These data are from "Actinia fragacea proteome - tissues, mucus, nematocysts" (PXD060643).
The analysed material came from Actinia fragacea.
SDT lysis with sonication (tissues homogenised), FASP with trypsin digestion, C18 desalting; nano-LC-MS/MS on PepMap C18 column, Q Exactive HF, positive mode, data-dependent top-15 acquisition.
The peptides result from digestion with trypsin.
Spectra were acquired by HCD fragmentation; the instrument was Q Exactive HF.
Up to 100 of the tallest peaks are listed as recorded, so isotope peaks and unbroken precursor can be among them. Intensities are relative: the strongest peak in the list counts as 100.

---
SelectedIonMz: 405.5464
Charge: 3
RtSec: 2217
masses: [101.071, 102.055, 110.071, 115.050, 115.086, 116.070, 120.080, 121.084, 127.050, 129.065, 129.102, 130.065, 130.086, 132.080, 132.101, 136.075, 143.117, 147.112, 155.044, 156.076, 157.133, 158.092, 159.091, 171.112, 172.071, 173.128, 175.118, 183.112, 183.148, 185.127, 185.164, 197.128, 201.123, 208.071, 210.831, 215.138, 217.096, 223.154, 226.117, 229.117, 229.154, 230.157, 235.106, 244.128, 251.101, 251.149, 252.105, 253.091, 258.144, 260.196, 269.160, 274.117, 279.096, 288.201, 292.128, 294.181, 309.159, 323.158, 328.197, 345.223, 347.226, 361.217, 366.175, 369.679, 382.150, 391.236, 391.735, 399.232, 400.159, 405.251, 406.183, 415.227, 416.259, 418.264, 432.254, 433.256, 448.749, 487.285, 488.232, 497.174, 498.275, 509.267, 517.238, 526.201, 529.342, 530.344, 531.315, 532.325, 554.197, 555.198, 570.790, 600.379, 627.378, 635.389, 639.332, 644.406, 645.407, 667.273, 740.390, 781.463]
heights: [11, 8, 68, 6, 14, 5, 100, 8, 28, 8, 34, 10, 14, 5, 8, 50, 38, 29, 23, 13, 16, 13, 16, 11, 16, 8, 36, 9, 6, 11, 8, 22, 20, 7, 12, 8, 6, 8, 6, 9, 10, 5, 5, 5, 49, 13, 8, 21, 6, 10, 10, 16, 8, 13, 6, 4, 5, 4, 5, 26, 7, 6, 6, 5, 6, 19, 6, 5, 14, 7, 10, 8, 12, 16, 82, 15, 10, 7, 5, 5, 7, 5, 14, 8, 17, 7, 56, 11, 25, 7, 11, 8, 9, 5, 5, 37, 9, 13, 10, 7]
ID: GNFDHIVSGLR, probability 0.99
Elemental formula: C53H83N17O16 | Calculated monoisotopic mass: 1213.6204 Da | Intensity explained: 46% | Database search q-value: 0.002 | Protein: Golgin subfamily B member 1-like isoform X1 (LOC116305012, A0A6P8IUF8) | Neutral mass: 1213.617 Da
Fragment annotation:
m/z 120.080: immonium F
m/z 432.254: y4+
m/z 110.071: immonium H
m/z 143.117: internal GL-CO
m/z 644.406: y6+
m/z 175.118: y1+
m/z 345.223: y3+
m/z 554.197: b5-NH3+
m/z 155.044: b2-NH3+
m/z 253.091: internal DH
m/z 391.236: y7++
m/z 172.071: b2+
m/z 433.256: y4+ iso1
m/z 400.159: internal FDH
m/z 158.092: y1-NH3+
m/z 288.201: y2+
m/z 251.149: internal HI
m/z 171.112: internal GL
m/z 570.790: y10-NH3++
m/z 448.749: y8++
m/z 645.407: y6+ iso1
m/z 627.378: y6-NH3+
m/z 223.154: internal HI-CO
m/z 121.084: immonium F iso1
m/z 415.227: y4-NH3+
m/z 555.198: b5-NH3+ iso1
m/z 781.463: y7+
m/z 366.175: internal DHI
m/z 226.117: internal VSG-H2O
m/z 391.735: y7++ iso1
m/z 258.144: internal SGL
m/z 328.197: y3-NH3+
m/z 244.128: internal VSG